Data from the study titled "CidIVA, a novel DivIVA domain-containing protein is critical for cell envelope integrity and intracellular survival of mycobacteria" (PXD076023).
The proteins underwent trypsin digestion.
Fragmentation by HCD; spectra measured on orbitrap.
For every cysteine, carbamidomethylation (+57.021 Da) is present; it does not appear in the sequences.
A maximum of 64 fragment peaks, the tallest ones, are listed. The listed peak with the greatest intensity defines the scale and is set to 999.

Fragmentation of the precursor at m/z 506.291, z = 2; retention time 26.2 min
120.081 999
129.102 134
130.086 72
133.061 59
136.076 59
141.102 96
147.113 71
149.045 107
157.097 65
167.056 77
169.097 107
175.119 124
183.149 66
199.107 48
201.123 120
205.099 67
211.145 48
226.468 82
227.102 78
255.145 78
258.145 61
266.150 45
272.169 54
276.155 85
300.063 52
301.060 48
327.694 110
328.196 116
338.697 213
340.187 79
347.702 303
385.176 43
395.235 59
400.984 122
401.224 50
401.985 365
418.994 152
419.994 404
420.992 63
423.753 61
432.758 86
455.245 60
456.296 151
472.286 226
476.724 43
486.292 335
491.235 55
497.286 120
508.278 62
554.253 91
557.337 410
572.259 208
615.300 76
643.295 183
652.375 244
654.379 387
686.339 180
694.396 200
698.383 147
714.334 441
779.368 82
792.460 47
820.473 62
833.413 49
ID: FGLHTALPR
Estimated probability: 99%
Modifications: none
Explained intensity: 33%
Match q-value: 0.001
Order taken from the database: A6-L7
Annotated peaks: immonium F (120.081); y5 (557.337); y6²⁺ (347.702); y6-H2O²⁺ (338.697); y6 (694.396); y4 (456.296); y1 (175.119); precursor-H2O²⁺ (497.286); y8²⁺ (432.758); y2-NH3 (255.145); b2 (205.099); y8-H2O²⁺ (423.753); b4 (455.245); y7-H2O²⁺ (395.235); y2 (272.169)